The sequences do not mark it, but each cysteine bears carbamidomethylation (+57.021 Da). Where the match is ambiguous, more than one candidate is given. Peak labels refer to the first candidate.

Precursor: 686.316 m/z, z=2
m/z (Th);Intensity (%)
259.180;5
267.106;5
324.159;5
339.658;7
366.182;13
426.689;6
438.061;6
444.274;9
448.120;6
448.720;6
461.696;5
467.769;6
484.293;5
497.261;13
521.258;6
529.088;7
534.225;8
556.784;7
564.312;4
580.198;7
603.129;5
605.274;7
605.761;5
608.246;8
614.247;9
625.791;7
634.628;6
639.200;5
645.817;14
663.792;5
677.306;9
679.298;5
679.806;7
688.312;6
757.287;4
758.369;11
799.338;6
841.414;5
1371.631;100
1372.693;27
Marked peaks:
| m/z | ion |
|---|---|
| 267.106 | b(2) |
| 366.182 | b(3) |
| 426.689 | b(7)++ |
| 677.306 | p-H2O++ |
| 758.369 | y(8) |
| 841.414 | y(9)-CH4SO |
| 1371.631 | p |
First choice: EHVTM[Oxidation]HTGTASGK
Estimated probability: 90%
Could also be: none in contention
Formula: C55H90N18O21S | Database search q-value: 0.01 | Source protein: Acyl-[acyl-carrier-protein]--UDP-N-acetylglucosamine O-acyltransferase (lpxA, B8GWR1) | Protein positions: 89-101 | Species: Caulobacter vibrioides | Precursor neutral mass: 1370.617 Da

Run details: The specimen is from Caulobacter vibrioides NA1000. Experimental condition: strain: NA1000; medium: PYE. Digestion: trypsin. The spectra were recorded on timsTOF Pro.